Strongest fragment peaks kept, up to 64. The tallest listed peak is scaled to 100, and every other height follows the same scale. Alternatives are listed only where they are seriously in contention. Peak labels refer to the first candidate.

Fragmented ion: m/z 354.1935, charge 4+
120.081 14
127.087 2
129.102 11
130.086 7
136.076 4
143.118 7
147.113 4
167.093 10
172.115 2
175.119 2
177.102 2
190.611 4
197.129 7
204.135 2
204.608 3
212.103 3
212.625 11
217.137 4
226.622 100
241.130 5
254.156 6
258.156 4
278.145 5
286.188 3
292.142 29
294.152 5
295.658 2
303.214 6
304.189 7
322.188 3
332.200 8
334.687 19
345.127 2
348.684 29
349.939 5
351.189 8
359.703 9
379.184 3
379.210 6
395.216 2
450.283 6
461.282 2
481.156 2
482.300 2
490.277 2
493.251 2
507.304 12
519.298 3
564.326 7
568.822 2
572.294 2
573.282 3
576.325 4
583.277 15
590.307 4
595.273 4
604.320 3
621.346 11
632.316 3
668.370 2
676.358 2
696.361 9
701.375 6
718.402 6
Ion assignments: {"147.113": "y1", "303.214": "y2", "450.283": "y3", "507.304": "y4", "254.156": "y4++", "621.346": "y5", "718.402": "y6", "359.703": "y6++", "258.156": "b2", "226.622": "b3++", "583.277": "b4", "292.142": "b4++", "696.361": "b5", "348.684": "b5++", "129.102": "y1-H2O", "130.086": "y1-NH3", "286.188": "y2-NH3", "490.277": "y4-NH3", "604.320": "y5-NH3", "701.375": "y6-NH3", "351.189": "y6-NH3++", "241.130": "b2-NH3", "668.370": "a5", "349.939": "prec-NH3++++", "212.103": "int PN", "572.294": "int PNGFR", "120.081": "imm(F)"}
First choice: TRH[Carbamidomethyl]MLPNGFRK, probability 0.50; else TRHM[Carbamidomethyl]LPNGFRK, probability 0.15; else [Carbamidomethyl]-TRHMLPNGFRK, probability 0.10
Positional isomers that this scan does not fully resolve.
Precursor neutral mass: 1412.745 Da

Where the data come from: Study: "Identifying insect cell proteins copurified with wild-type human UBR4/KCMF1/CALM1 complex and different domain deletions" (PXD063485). Derived from Trichoplusia ni. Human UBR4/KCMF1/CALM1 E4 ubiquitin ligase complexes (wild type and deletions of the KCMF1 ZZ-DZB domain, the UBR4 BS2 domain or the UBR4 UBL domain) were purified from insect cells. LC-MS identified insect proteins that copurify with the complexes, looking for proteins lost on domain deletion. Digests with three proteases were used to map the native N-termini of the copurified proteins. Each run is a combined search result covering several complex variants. The sample: strain: High Five cells; material: purified recombinant human UBR4/KCMF1/CALM1 complex with copurified insect proteins; extract: HisTrap affinity and size-exclusion purification. The protein sample was treated with trypsin for digestion. Spectra were acquired by HCD fragmentation; the instrument was Orbitrap Exploris 480.